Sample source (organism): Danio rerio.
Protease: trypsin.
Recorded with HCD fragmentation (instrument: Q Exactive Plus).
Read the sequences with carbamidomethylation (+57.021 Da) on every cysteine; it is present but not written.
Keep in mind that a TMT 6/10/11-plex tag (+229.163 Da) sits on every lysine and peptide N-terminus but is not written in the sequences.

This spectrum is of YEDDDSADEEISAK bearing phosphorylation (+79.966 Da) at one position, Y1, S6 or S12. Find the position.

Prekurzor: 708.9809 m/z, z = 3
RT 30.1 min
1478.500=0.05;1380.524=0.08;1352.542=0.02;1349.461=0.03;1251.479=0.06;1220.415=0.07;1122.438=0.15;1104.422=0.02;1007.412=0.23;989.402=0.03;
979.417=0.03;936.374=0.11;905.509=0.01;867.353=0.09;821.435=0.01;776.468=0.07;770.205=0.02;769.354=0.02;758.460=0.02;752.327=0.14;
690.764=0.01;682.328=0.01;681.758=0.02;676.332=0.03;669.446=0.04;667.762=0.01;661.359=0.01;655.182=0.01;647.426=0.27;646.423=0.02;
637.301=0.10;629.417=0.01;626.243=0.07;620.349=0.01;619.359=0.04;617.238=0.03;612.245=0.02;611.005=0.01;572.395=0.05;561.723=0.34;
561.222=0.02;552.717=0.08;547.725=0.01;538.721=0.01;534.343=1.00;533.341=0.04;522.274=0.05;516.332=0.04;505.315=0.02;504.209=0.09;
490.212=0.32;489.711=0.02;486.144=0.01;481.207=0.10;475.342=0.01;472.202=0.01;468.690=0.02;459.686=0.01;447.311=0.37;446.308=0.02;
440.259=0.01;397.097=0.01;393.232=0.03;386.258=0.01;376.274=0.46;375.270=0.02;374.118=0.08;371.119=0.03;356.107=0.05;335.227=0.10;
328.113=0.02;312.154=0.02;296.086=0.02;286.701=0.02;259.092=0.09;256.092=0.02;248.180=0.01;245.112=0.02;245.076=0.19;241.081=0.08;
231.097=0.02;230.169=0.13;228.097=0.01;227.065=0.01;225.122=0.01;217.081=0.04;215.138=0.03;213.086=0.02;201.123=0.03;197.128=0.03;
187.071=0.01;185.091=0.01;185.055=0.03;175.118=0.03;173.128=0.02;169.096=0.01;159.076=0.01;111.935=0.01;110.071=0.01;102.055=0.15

Modification at S6 explains b3+ at 637.301, b4+ at 752.327 and b5+ at 867.353; modification at Y1 does not. Ion evidence (y3+ at 534.343, y4+ at 647.426 and y5+ at 776.468) fits S6, not S12. YEDDDS[Phospho]ADEEISAK, modified at S6.

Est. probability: 99%
Peak labels: 376.27 -> y1+ +K, 447.31 -> y2+ +A, 534.34 -> y3+ +S, 647.43 -> y4+ +I, 776.47 -> y5+ +E, 905.51 -> y6+ +E, 393.23 -> b1+ +Y, 522.27 -> b2+ +E, 637.30 -> b3+ +D, 752.33 -> b4+ +D, 867.35 -> b5+ +D, 1220.42 -> b8+ +S[Phospho]AD, 1349.46 -> b9+ +E, 1478.50 -> b10+ +E, 516.33 -> y3-H2O+, 629.42 -> y4-H2O+, 758.46 -> y5-H2O+, 936.37 -> b6-H3PO4+, 1007.41 -> b7-H3PO4+, 1122.44 -> b8-H3PO4+, 1251.48 -> b9-H3PO4+, 1380.52 -> b10-H3PO4+, 159.08 -> int. SA, 173.13 -> int. IS-CO, 187.07 -> int. AD, 201.12 -> int. IS, 217.08 -> int. ED-CO, 227.07 -> int. ED-H2O, 231.10 -> int. EE-CO, 241.08 -> int. EE-H2O, 245.08 -> int. ED, 259.09 -> int. EE, 356.11 -> int. DEE-H2O, 374.12 -> int. DEE, 102.06 -> imm. E, 230.17 -> tag ion